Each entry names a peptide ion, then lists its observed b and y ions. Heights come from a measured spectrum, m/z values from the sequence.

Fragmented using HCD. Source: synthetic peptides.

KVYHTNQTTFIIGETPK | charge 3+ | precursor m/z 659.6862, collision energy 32
147.113 <10%> [y1], 228.171 <2%> [b2], 244.166 <55%> [y2], 315.174 <2%> [b5²⁺], 322.684 <1%> [y6²⁺], 345.213 <21%> [y3],
372.195 <9%> [b6²⁺], 391.234 <2%> [b3], 436.225 <14%> [b7²⁺], 474.256 <4%> [y4], 486.749 <15%> [b8²⁺], 531.277 <71%> [y5],
537.272 <15%> [b9²⁺], 610.807 <15%> [b10²⁺], 629.341 <5%> [b5], 644.361 <100%> [y6], 667.349 <7%> [b11²⁺], 743.383 <8%> [b6],
757.445 <47%> [y7], 793.912 <2%> [y14²⁺], 871.442 <8%> [b7], 875.444 <2%> [y15²⁺], 904.514 <45%> [y8], 972.490 <6%> [b8],
1005.562 <26%> [y9], 1073.537 <8%> [b9], 1106.609 <13%> [y10], 1220.606 <9%> [b10], 1333.690 <2%> [b11]

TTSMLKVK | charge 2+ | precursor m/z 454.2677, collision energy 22
147.113 <18%> [y1], 203.103 <47%> [b2], 246.181 <7%> [y2], 353.220 <13%> [y6²⁺], 374.276 <6%> [y3], 403.744 <14%> [y7²⁺],
487.360 <10%> [y4], 534.259 <2%> [b5], 618.401 <11%> [y5], 662.354 <10%> [b6], 705.433 <100%> [y6], 806.480 <3%> [y7]

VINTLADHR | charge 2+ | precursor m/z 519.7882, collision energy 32
175.119 <12%> [y1], 213.160 <27%> [b2], 306.167 <2%> [y5²⁺], 312.178 <84%> [y2], 327.203 <9%> [b3], 356.690 <3%> [y6²⁺],
413.712 <16%> [y7²⁺], 427.205 <6%> [y3], 428.250 <5%> [b4], 470.254 <12%> [y8²⁺], 498.242 <30%> [y4], 611.326 <27%> [y5],
712.374 <29%> [y6], 826.417 <100%> [y7], 939.501 <6%> [y8]

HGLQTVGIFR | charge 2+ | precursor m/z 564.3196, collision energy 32
175.119 <16%> [y1], 195.088 <83%> [b2], 308.172 <24%> [b3], 322.187 <6%> [y2], 435.271 <2%> [y3], 436.230 <11%> [b4],
492.293 <18%> [y4], 537.278 <4%> [b5], 591.361 <14%> [y5], 636.346 <3%> [b6], 692.409 <29%> [y6], 806.452 <5%> [b8],
820.468 <39%> [y7], 933.552 <41%> [y8], 953.520 <2%> [b9], 990.573 <100%> [y9]

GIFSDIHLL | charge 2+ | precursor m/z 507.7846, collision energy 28
132.102 <2%> [y1], 171.113 <40%> [b2], 245.186 <4%> [y2], 318.181 <8%> [b3], 382.245 <33%> [y3], 405.213 <2%> [b4],
422.732 <43%> [y7²⁺], 495.329 <19%> [y4], 610.356 <27%> [y5], 697.388 <71%> [y6], 844.456 <100%> [y7]

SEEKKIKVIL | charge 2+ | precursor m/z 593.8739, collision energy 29
217.082 <14%> [b2], 245.186 <20%> [y2], 344.254 <2%> [y3], 346.124 <4%> [b3], 421.315 <3%> [y7²⁺], 422.250 <11%> [b7²⁺],
471.785 <22%> [b8²⁺], 472.349 <4%> [y4], 485.837 <11%> [y8²⁺], 528.327 <100%> [b9²⁺], 602.314 <6%> [b5], 713.528 <8%> [y6],
715.398 <11%> [b6], 841.623 <5%> [y7], 843.493 <6%> [b7], 942.562 <25%> [b8], 970.666 <4%> [y8], 1055.646 <2%> [b9]

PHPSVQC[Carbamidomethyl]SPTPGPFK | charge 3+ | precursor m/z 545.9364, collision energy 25
147.113 <2%> [y1], 235.119 <21%> [b2], 259.640 <2%> [b5²⁺], 273.158 <6%> [y5²⁺], 323.669 <29%> [b6²⁺], 372.208 <20%> [y7²⁺],
391.234 <2%> [y3], 403.684 <24%> [b7²⁺], 415.724 <7%> [y8²⁺], 419.204 <4%> [b4], 447.200 <17%> [b8²⁺], 448.255 <3%> [y4],
495.739 <7%> [y9²⁺], 518.272 <14%> [b5], 545.308 <45%> [y5], 546.251 <7%> [b10²⁺], 559.769 <2%> [y10²⁺], 646.331 <24%> [b6],
701.345 <12%> [y13²⁺], 743.409 <100%> [y7], 806.361 <10%> [b7], 830.441 <24%> [y8], 893.393 <11%> [b8], 990.471 <20%> [y9],
1091.494 <2%> [b10]

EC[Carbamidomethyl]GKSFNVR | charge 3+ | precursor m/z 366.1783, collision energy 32
175.119 <65%> [y1], 274.187 <34%> [y2], 375.716 <3%> [y6²⁺], 388.230 <51%> [y3], 404.227 <6%> [y7²⁺], 484.243 <5%> [y8²⁺],
535.299 <26%> [y4], 622.331 <100%> [y5], 750.426 <3%> [y6], 807.447 <3%> [y7]

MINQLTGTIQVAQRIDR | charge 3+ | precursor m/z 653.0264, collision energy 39
175.119 <100%> [y1], 245.132 <30%> [b2], 290.146 <7%> [y2], 359.175 <12%> [b3], 403.230 <3%> [y3], 429.251 <4%> [y7²⁺],
487.233 <6%> [b4], 493.281 <8%> [y8²⁺], 549.823 <13%> [y9²⁺], 559.331 <3%> [y4], 600.346 <13%> [y10²⁺], 628.857 <44%> [y11²⁺],
679.381 <95%> [y12²⁺], 735.923 <51%> [y13²⁺], 758.387 <4%> [b7], 799.952 <15%> [y14²⁺], 856.974 <49%> [y15²⁺]